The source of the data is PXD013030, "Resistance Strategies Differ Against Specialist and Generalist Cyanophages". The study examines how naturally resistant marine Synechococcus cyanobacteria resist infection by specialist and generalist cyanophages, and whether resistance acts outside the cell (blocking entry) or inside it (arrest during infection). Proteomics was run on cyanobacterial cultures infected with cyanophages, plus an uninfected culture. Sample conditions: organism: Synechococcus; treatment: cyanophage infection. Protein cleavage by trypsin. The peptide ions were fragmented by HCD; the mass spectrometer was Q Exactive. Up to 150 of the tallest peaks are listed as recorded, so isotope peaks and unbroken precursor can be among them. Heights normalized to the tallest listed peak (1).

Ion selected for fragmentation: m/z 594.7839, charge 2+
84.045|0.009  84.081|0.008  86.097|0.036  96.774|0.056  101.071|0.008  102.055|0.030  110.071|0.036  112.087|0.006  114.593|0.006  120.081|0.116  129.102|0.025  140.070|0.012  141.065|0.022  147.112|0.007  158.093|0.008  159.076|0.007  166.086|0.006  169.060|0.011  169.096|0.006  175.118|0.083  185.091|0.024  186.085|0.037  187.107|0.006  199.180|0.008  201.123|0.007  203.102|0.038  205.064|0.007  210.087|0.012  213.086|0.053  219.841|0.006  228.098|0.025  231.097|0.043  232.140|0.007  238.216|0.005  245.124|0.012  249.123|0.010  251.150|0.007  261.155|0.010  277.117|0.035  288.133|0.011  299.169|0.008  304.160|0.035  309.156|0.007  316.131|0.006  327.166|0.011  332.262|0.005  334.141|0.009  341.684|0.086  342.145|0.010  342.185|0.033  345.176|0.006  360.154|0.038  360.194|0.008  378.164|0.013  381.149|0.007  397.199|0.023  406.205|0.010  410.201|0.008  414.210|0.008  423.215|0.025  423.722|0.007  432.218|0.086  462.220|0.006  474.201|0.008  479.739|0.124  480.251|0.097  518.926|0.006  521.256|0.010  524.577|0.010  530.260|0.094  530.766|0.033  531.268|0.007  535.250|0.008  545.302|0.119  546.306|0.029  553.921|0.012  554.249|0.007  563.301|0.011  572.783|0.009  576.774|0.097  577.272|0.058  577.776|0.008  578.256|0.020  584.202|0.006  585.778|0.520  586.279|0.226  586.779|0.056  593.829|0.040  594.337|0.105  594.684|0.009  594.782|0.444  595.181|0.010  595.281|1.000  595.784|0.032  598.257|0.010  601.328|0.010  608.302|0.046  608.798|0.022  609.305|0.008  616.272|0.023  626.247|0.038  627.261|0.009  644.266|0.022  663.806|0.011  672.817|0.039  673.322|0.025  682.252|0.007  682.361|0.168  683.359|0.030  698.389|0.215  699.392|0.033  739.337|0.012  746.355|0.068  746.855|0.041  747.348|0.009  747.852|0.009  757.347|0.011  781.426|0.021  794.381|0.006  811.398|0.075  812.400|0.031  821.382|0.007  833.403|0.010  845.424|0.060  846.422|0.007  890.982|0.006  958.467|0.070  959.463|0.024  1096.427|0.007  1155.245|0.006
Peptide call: ETFEHLQER (0.99)
PTMs: none; Measured neutral mass: 1187.553 Da; Peptide ends: one end was not made by the enzyme; Order taken from the database: none
Matched peaks: parent-H2O++ 585.778; parent++ 594.782; parent-H2O++ isotope 586.279; y5 682.361; y7++ 479.739; y4 545.302; Imm-F 120.081; y8++ 530.260; y3 432.218; y5++ 341.684; y1 175.118; y6 811.398; y7 958.467; parent-H2O++ 2nd isotope 586.779; b2-H2O 213.086; b2 231.097; a2 203.102; b3-H2O 360.154; b5-H2O 626.247; Imm-H 110.071; Imm-L/I 86.097; FE internal 277.117; y2 304.160; y8++ isotope 530.766; y5++ isotope 342.185; y6 isotope 812.400; a1 102.055; y5 isotope 683.359; y4 isotope 546.306; y7 isotope 959.463; a5 616.272; y6-H2O++ 397.199; b5 644.266; b3 378.164; b6-H2O 739.337; b6 757.347; y6++ 406.205; y8-H2O++ 521.256; TF internal 249.123; Imm-E-H2O 84.045; y1-NH3 158.093; Imm-Q 101.071; y3-H2O 414.210; y8++ 2nd isotope 531.268; HL internal 251.150; y6-NH3 794.381; Imm-R-NH3 112.087